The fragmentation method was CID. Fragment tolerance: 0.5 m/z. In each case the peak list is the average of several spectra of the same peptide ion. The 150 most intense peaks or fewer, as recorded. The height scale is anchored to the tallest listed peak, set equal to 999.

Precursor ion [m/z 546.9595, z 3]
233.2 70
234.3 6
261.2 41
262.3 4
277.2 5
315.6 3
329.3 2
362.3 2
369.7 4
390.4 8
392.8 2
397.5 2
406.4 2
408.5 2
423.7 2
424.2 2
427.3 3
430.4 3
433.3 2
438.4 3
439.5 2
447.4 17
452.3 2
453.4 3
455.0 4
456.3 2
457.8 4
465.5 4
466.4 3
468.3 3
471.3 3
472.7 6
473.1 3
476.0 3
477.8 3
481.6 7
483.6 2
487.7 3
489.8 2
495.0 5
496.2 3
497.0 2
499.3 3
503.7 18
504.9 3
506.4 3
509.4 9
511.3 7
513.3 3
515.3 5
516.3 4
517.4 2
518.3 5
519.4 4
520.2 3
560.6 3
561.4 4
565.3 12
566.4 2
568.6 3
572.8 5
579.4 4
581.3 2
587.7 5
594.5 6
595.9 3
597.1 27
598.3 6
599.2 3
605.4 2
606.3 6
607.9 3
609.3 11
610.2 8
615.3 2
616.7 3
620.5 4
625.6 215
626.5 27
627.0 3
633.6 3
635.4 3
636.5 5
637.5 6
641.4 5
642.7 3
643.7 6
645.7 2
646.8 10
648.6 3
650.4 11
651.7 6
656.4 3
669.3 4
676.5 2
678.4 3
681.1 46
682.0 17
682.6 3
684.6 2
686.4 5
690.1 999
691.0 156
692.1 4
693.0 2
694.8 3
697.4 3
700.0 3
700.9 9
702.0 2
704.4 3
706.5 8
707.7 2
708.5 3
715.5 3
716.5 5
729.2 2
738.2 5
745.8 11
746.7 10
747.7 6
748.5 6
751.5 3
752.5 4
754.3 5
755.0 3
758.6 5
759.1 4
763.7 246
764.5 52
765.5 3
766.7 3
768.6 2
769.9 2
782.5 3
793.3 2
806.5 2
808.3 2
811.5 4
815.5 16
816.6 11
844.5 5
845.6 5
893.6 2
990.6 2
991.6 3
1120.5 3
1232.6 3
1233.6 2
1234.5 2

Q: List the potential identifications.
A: LFEGWLSRDQFLK
Confidence in the match: almost certain, 99%

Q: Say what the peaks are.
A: 233.2: a2, 261.2: b2, 597.1: y9 2+, 625.6: y10 2+, 681.1: y11-H2O 2+, 690.1: y11 2+, 763.7: y12 2+

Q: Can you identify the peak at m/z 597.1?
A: At m/z 597.1: y9 2+, corresponding to the last 9 residues (WLSRDQFLK), charge 2+.